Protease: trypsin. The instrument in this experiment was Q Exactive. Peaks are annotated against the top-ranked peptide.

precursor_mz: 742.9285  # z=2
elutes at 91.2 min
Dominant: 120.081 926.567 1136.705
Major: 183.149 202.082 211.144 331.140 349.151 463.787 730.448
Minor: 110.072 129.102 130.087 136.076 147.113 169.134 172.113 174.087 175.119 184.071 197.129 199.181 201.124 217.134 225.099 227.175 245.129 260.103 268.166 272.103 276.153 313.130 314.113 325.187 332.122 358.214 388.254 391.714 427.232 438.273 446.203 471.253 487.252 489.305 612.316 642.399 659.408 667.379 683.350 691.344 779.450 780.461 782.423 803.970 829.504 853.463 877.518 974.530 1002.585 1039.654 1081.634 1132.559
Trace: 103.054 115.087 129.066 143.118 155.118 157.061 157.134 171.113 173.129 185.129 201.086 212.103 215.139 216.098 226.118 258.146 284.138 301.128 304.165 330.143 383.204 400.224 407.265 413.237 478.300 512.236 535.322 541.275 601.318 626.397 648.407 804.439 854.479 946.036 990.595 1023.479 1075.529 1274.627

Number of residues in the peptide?
A total of 15 residues.

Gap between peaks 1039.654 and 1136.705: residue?
Taking the difference yields 97.051, in agreement with proline (P), residue mass 97.053.

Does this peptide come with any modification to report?
No, none.

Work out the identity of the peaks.
120.081 (imm(F)) | 926.567 (y10) | 1136.705 (y12) | 349.151 (b3) | 202.082 (b2) | 463.787 (y10^2+) | 183.149 (int(PL-CO)) | 331.140 (b3-H2O) | 730.448 (y8) | 211.144 (int(PL)) | 169.134 (int(PV-CO)) | 659.408 (y7) | 129.102 (y1-H2O) | 174.087 (a2) | 197.129 (int(PV)) | 489.305 (y5) | 245.129 (int(FP)) | 332.122 (b3-NH3) | 147.113 (y1) | 184.071 (b2-H2O) | 1039.654 (y11) | 446.203 (b4) | 268.166 (int(PVA)) | 217.134 (int(FP-CO)) | 438.273 (int(PVAGI)) | 829.504 (y9) | 358.214 (int(FPL)) | 325.187 (int(PVAG)) | 130.087 (y1-NH3) | 388.254 (y4) | 541.275 (b5-H2O) | 171.113 (int(VA)) | 157.134 (int(AL-CO)) | 535.322 (int(PLPVAG)) | 478.300 (int(PLPVA)) | 407.265 (int(PLPV)) | 185.129 (int(AL)) | 215.139 (int(IT)) | 129.066 (int(AG)) | 143.118 (int(VA-CO))

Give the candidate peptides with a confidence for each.
NSFPLPVAGITGALK - very high, 99%

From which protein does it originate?
Late embryogenesis abundant-like protein (MXAN_6829, Q1CXC7), residues 166 to 180.